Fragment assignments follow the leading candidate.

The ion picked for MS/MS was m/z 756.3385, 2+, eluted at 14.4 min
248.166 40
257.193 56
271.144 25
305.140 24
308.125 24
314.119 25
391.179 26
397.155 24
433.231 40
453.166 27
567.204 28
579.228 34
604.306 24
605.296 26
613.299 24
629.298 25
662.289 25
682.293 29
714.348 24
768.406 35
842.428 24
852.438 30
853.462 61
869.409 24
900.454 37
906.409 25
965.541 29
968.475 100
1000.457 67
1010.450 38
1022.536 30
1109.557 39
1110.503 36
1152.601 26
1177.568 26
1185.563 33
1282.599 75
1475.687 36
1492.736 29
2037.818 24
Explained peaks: b9+ (869.41); b10+ +V (968.48); b13-H2O++ (629.30)
Proposed peptide: GPHTNSGAFVYGSMS, 60%; or something else, 40%
Neutral mass: 1510.662 Da

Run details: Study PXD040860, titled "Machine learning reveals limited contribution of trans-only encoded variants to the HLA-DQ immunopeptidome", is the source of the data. The material is from Homo sapiens. Experimental condition: run type: fraction series; strain: IHW09013; material: HLA-homozygous B lymphoblastoid cells; medium: RPMI with 15% fetal bovine serum and sodium pyruvate; extract: HLA-DQ-bound peptides (SPVL3 antibody affinity eluate); fraction: RP-HPLC fraction 19. The analysis was done without digesting the sample with a protease. MS instrument: TripleTOF 5600.